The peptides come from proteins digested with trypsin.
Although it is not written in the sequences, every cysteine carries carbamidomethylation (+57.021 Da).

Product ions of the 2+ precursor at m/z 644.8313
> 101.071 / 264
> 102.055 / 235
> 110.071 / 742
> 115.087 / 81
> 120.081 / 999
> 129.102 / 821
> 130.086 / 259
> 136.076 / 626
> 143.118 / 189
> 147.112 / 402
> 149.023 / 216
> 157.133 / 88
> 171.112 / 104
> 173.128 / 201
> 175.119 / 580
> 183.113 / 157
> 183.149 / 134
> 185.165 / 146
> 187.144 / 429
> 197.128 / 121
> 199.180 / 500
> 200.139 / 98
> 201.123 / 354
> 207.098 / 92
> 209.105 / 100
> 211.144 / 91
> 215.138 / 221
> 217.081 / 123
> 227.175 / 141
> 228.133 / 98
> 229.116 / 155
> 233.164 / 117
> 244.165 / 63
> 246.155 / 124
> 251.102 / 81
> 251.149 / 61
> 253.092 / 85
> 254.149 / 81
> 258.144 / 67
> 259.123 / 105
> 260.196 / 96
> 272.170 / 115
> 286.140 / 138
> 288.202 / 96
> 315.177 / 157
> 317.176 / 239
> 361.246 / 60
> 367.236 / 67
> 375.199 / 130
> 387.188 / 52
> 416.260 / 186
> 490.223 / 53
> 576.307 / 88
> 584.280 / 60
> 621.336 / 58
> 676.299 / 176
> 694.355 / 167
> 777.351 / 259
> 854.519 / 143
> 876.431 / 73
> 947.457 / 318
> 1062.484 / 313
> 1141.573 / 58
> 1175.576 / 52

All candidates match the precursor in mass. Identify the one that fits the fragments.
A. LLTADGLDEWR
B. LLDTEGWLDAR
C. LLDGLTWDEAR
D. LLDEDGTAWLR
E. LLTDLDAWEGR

C fits best. The matched b and y ions number 4 for A, 6 for B, 10 for C, 6 for D and 4 for E.

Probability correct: 0.99
Peak identities: 175.119 (y1); 199.180 (a2); 947.457 (y8); 1062.484 (y9); 777.351 (y6); 102.055 (E immonium); 676.299 (y5); 227.175 (b2); 286.140 (int(LDG)); 375.199 (y3); 246.155 (y2); 490.223 (y4); 1175.576 (y10); 387.188 (int(DGLT))